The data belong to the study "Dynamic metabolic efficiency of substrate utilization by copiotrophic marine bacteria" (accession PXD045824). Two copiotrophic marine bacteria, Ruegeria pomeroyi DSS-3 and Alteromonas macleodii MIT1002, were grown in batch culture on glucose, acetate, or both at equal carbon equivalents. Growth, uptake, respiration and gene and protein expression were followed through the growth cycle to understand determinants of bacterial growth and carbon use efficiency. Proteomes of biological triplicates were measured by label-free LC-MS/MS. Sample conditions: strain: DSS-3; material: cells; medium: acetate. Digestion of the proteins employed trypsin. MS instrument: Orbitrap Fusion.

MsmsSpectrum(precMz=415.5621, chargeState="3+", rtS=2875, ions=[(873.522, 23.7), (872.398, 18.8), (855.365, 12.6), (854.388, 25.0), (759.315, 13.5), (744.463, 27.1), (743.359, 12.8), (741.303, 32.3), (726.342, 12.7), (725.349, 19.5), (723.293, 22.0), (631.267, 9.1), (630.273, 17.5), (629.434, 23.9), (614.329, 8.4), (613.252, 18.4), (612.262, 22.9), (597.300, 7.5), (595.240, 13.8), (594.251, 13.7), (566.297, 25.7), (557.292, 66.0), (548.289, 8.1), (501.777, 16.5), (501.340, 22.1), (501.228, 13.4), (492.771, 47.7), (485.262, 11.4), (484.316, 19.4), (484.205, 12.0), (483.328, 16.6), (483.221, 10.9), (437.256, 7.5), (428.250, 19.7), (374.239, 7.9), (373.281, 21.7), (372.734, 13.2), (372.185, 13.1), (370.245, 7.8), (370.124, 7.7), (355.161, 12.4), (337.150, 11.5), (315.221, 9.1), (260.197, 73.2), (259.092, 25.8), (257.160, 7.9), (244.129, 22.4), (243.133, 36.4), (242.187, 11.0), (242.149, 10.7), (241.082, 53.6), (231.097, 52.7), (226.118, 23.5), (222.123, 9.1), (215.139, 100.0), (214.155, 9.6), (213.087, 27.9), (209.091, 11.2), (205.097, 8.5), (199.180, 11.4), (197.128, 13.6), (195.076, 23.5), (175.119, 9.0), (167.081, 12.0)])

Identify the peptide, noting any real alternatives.
LEEEDKQILK
Estimated confidence: 99%

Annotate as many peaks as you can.
260.197 = y2, 373.281 = y3, 501.340 = y4, 629.434 = y5, 315.221 = y5^2, 744.463 = y6, 372.734 = y6^2, 437.256 = y7^2, 501.777 = y8^2, 566.297 = y9^2, 243.133 = b2, 872.398 = b7, 242.187 = y2-H2O, 483.328 = y4-H2O, 484.316 = y4-NH3, 428.250 = y7-H2O^2, 492.771 = y8-H2O^2, 557.292 = y9-H2O^2, 854.388 = b7-H2O, 855.365 = b7-NH3, 215.139 = a2, 214.155 = internal QI-CO, 231.097 = internal EE-CO, 241.082 = internal EE-H2O, 242.149 = internal QI, 244.129 = internal DK, 257.160 = internal KQ, 259.092 = internal EE, 370.245 = internal KQI, 372.185 = internal DKQ, 501.228 = internal EDKQ

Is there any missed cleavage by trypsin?
Cleavage was missed after K6, for a total of 1.

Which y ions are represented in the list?
y2, y3, y4, y5, y6, y7, y8 and y9.